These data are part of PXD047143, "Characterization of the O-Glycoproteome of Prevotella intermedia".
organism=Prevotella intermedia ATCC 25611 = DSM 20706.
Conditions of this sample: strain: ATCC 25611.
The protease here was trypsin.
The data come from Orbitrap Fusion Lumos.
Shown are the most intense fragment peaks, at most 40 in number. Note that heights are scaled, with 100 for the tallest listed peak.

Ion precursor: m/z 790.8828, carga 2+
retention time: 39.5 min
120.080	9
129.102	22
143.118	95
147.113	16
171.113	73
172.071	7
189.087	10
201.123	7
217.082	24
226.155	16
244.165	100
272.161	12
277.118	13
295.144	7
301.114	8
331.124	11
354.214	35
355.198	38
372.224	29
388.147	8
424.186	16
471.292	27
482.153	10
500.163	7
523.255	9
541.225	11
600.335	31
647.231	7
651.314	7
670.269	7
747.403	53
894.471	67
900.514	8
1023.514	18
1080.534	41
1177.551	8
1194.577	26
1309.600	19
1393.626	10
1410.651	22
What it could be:
1. AVTDNGEFFEVQPK (99%)
Mods: none
Molecular formula: C71H105N17O24
Monoisotopic mass: 1579.7518 Da
Error: -0.5 ppm
Matched intensity: 96%
Bonds covered: 12 of 13
Neutral mass: 1579.751 Da
Residues whose order the peaks leave open: A1-V2
Marked peaks:
- 120.080: imm F
- 129.102: y1-H2O
- 143.118: a2
- 147.113: y1
- 171.113: b2
- 172.071: int. NG
- 189.087: int. TD-CO
- 201.123: int. VT
- 217.082: int. TD
- 226.155: y2-H2O
- 244.165: y2
- 272.161: b3
- 277.118: int. EF
- 295.144: int. FF
- 301.114: int. NGE
- 331.124: int. TDN
- 354.214: y3-H2O
- 355.198: y3-NH3
- 372.224: y3
- 388.147: int. TDNG
- 424.186: int. EFF
- 471.292: y4
- 523.255: int. FFEV
- 541.225: b6-NH3
- 600.335: y5
- 670.269: b7-NH3
- 747.403: y6
- 894.471: y7
- 1023.514: y8
- 1080.534: y9
- 1177.551: y10-NH3
- 1194.577: y10
- 1309.600: y11
- 1393.626: y12-NH3
- 1410.651: y12